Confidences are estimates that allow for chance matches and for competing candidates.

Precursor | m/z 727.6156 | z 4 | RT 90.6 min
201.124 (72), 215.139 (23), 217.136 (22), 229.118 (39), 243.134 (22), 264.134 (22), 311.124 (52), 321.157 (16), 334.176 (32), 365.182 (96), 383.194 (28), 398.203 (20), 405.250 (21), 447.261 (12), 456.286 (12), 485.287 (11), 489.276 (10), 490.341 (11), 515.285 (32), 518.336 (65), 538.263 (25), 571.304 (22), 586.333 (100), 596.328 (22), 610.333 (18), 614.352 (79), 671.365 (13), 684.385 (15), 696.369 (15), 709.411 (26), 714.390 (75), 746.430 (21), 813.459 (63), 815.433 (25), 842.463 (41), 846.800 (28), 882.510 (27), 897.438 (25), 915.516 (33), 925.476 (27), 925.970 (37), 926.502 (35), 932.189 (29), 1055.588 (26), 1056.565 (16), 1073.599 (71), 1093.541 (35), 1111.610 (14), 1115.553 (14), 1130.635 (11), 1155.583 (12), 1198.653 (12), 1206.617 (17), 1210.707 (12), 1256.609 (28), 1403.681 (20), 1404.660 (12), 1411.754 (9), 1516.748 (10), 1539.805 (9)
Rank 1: ASIKDVLDSEGYLLFYHKQFLEYE [high, 90%]
Mods: none; Precursor mass error: -1.6 ppm; Precursor neutral mass: 2906.433 Da
Peak assignments: 311.124 = y2, 334.176 = int(GYL), 365.182 = y8³⁺, 447.261 = int(GYLL), 456.286 = int(IKDV), 515.285 = b5, 538.263 = y8-H2O²⁺, 614.352 = b6, 696.369 = b13²⁺, 709.411 = b7-H2O, 815.433 = y12²⁺, 842.463 = b8, 925.476 = y14²⁺, 925.970 = y14²⁺ iso1, 1093.541 = y8, 1115.553 = b11, 1256.609 = y9, 1403.681 = y10, 1516.748 = y11

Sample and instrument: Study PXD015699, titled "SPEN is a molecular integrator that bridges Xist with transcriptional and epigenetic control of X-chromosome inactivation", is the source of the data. Organism(s): Mus musculus. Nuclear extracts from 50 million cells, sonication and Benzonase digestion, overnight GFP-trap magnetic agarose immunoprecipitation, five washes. Experimental condition: material: nuclear extract; extract: GFP-trap immunoprecipitate. Protease for the digest: trypsin. Tandem mass spectra were obtained on Q Exactive HF-X by means of HCD fragmentation.